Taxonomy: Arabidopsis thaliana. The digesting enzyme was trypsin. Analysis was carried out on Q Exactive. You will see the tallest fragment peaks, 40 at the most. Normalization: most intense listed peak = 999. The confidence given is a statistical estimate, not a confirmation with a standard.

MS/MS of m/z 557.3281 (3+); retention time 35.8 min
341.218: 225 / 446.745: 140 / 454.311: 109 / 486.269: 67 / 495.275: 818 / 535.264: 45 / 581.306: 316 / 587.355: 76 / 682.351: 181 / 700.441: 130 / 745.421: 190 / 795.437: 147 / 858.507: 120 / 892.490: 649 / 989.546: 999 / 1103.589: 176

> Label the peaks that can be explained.
m/z 581.306: y5
m/z 682.351: y6
m/z 795.437: y7
m/z 892.490: y8
m/z 446.745: y8++
m/z 989.546: y9
m/z 495.275: y9++
m/z 1103.589: y10
m/z 341.218: b3
m/z 454.311: b4
m/z 486.269: y9-H2O++
m/z 858.507: b8-NH3

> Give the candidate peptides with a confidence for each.
NLILLNPPLTPEHAK
Est. probability: 0.99

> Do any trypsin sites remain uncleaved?
The peptide contains none.

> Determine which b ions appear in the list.
b3 and b4.

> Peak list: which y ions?
y5, y6, y7, y8, y9 and y10.